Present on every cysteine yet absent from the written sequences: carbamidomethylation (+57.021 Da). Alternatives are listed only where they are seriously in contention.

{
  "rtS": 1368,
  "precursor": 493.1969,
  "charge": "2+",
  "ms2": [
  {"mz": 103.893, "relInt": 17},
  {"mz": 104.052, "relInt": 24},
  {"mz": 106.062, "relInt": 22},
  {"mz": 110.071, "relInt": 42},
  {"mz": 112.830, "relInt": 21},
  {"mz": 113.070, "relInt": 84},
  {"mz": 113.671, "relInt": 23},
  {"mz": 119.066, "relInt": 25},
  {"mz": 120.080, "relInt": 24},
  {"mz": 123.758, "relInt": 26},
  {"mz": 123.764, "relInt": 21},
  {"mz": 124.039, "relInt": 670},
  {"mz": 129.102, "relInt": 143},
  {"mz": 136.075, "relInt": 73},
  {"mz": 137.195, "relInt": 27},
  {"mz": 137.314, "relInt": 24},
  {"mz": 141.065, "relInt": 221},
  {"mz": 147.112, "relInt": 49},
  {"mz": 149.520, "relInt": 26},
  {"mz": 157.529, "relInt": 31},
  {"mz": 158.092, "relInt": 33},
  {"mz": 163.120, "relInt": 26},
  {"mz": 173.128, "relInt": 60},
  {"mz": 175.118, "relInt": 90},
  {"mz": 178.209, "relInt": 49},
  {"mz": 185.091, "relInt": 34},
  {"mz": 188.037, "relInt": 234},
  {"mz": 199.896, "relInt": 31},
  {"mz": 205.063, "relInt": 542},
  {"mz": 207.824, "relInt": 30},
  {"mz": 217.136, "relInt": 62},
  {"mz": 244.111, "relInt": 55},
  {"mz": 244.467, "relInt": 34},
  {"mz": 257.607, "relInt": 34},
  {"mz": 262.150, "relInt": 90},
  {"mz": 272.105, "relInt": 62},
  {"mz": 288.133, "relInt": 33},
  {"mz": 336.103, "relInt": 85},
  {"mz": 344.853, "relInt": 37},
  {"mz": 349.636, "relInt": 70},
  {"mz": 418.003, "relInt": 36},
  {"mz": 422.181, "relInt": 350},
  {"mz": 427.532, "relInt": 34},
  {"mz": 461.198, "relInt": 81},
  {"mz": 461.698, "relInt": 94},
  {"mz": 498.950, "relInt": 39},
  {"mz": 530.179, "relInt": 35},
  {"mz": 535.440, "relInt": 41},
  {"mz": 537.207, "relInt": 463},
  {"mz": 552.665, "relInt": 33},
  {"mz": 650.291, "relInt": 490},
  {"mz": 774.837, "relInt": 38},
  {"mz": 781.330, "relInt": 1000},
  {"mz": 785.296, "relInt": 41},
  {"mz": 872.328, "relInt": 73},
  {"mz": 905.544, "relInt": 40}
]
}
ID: GM(ox)MLDCSR
Confidence in the match: very strong
PTMs: oxidation on M2
Elemental formula: C36H64N12O14S3
Monoisotopic mass: 984.3827 Da
Precursor error: -3.5 ppm
Explained intensity: 59%
Bond coverage: 6 of 7
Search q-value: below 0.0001
Organism: Flavobacterium johnsoniae
Order not fixed by the main ion series: G1-M2
Peak assignments:
ion	m/z
y6	781.330
b2	205.063
y5	650.291
y4	537.207
y3	422.181
b2-CH4SO	141.065
parent-CH4SO^2 isotope	461.698
y1	175.118
y2	262.150
b3	336.103
parent-CH4SO^2	461.198
b3-CH4SO	272.105
y1-NH3	158.092
imm(M)	104.052

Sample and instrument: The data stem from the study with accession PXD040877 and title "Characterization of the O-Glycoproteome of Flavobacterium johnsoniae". The sample material stems from Flavobacterium johnsoniae UW101. Recorded for this sample: strain: UW101; extract: SDS-PAGE gel bands, trypsin digest. The digestion used trypsin. MS instrument: Orbitrap Fusion Lumos.